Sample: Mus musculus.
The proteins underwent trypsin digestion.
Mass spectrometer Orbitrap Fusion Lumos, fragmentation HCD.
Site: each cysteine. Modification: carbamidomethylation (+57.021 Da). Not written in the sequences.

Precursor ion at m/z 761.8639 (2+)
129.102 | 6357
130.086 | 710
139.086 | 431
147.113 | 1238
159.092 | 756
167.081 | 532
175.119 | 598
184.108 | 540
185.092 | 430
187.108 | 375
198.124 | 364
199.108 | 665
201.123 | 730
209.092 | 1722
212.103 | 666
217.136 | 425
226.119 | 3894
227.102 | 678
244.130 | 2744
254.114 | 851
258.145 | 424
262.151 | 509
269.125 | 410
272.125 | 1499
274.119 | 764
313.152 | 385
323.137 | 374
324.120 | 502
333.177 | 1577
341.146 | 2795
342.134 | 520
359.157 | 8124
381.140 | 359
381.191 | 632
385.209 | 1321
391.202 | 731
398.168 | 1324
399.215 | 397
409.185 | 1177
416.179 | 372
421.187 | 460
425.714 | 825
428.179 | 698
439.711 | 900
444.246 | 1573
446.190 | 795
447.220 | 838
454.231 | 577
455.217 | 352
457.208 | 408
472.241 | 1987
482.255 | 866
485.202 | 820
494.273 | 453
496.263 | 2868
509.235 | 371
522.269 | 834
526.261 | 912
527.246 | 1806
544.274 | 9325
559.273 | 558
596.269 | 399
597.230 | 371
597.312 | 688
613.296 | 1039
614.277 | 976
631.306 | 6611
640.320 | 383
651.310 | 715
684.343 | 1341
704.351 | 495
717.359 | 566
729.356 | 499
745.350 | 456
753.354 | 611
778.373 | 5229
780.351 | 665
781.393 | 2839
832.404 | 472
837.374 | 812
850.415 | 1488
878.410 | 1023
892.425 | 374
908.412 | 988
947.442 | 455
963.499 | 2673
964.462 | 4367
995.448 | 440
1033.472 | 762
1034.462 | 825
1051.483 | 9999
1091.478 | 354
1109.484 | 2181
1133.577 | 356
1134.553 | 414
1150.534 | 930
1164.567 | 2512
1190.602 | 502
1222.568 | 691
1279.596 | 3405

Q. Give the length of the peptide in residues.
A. A total of 13 residues.

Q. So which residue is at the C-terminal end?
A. Residue: lysine (K).

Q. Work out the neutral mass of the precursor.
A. In daltons, 1521.713, from (m/z − 1.00728) × 2.

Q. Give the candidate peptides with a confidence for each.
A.
#1 DKDISWFSPNGEK: confident, 99%

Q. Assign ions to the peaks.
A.
| m/z | ion |
|---|---|
| 129.102 | y(1)-H2O |
| 130.086 | y(1)-NH3 |
| 147.113 | y(1) |
| 159.092 | imm(W) |
| 167.081 | internal-SP-H2O |
| 184.108 | internal-PN-CO |
| 185.092 | internal-SP |
| 201.123 | internal-IS |
| 212.103 | internal-PN |
| 226.119 | b(2)-H2O |
| 227.102 | b(2)-NH3 |
| 244.130 | b(2) |
| 258.145 | y(2)-H2O |
| 269.125 | internal-PNG |
| 274.119 | internal-SW |
| 333.177 | y(3) |
| 341.146 | b(3)-H2O |
| 359.157 | b(3) |
| 398.168 | internal-PNGE |
| 421.187 | internal-SWF |
| 444.246 | a(4) |
| 447.220 | y(4) |
| 454.231 | b(4)-H2O |
| 455.217 | b(4)-NH3 |
| 472.241 | b(4) |
| 526.261 | y(5)-H2O |
| 527.246 | y(5)-NH3 |
| 544.274 | y(5) |
| 559.273 | b(5) |
| 613.296 | y(6)-H2O |
| 614.277 | y(6)-NH3 |
| 631.306 | y(6) |
| 704.351 | y(12)^2 |
| 717.359 | a(6) |
| 745.350 | b(6) |
| 753.354 | precursor-NH3^2 |
| 778.373 | y(7) |
| 892.425 | b(7) |
| 964.462 | y(8) |
| 1033.472 | y(9)-H2O |
| 1034.462 | y(9)-NH3 |
| 1051.483 | y(9) |
| 1164.567 | y(10) |
| 1279.596 | y(11) |

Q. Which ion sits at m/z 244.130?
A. m/z 244.130, ion b(2), the first 2 residues (DK), charge 1+.

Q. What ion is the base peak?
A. m/z 1051.483 represents y(9), namely the last 9 residues (SWFSPNGEK), charge 1+.

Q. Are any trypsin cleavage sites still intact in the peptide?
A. 1 found, after K2.